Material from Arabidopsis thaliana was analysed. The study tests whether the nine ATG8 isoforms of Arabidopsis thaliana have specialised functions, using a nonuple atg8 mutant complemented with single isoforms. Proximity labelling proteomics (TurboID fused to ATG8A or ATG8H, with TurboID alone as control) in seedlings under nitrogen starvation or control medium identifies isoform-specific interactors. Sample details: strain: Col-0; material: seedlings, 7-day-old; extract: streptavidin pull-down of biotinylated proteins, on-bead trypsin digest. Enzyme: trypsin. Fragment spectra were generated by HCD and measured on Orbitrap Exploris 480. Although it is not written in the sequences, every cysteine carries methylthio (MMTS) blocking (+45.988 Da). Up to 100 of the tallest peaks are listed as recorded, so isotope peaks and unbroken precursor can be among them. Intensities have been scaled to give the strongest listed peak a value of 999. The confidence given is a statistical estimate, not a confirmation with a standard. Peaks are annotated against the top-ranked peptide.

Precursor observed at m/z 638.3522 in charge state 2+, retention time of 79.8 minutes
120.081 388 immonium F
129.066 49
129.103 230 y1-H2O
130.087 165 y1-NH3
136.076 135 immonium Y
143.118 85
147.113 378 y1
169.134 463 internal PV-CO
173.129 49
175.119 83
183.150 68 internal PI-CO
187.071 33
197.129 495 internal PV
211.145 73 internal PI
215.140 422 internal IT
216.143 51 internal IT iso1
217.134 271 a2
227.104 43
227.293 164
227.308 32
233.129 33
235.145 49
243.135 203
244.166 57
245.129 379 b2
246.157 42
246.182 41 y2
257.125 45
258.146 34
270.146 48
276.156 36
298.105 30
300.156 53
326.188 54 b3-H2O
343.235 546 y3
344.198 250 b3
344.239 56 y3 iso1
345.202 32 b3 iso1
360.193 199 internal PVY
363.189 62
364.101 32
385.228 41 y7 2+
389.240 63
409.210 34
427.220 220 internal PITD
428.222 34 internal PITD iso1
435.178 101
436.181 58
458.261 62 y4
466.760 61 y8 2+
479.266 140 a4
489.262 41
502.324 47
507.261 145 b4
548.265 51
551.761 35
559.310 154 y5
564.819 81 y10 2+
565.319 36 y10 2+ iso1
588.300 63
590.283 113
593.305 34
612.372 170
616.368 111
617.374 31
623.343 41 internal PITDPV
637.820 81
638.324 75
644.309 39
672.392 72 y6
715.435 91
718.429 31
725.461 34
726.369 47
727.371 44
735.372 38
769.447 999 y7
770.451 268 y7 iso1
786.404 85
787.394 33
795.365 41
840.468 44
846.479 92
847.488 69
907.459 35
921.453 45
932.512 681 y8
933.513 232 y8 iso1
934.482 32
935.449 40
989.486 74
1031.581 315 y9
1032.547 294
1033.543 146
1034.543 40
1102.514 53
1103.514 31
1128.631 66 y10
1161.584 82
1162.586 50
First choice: FPVYPITDPVK
Match probability: 99%
Modifications: none | Formula: C63H94N12O16 | Theoretical neutral mass: 1274.6911 Da | Intensity explained: 68% | Bond coverage: 10 of 10 | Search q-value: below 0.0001